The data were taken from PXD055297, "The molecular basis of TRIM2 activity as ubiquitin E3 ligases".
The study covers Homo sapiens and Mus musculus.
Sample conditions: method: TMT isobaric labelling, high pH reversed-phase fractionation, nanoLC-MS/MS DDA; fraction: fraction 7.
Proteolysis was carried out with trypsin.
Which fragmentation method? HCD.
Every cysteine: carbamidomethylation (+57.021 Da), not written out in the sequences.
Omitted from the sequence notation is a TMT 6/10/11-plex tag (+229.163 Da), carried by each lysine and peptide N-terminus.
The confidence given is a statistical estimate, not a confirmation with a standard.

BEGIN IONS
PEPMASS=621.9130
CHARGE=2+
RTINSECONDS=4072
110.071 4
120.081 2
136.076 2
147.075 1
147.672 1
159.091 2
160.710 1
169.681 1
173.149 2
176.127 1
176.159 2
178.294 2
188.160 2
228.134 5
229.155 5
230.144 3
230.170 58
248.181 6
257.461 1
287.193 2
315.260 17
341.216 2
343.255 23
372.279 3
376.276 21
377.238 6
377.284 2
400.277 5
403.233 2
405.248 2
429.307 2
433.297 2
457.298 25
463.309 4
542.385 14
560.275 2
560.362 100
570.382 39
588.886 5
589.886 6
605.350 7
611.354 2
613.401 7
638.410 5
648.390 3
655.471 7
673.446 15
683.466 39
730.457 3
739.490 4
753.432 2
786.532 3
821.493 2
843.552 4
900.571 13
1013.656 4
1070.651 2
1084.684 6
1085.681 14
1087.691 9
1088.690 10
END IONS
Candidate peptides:
1. INLIPSK (confidence 0.90)
Modified residues: only the fixed ones; Formula: C52[13C]8H105N11[15N]2O14; Calculated monoisotopic mass: 1241.8113 Da; Precursor neutral mass: 1241.811 Da
Peak labels: {"int(NL)": 228.13, "whole tag": 230.17, "a1": 315.26, "b1": 343.26, "y1": 376.28, "a2": 429.31, "b2": 457.30, "y2": 463.31, "a3": 542.39, "y3": 560.36, "b3": 570.38, "precursor-17^2": 613.40, "a4": 655.47, "y4": 673.45, "b4": 683.47, "y5": 786.53, "y6": 900.57}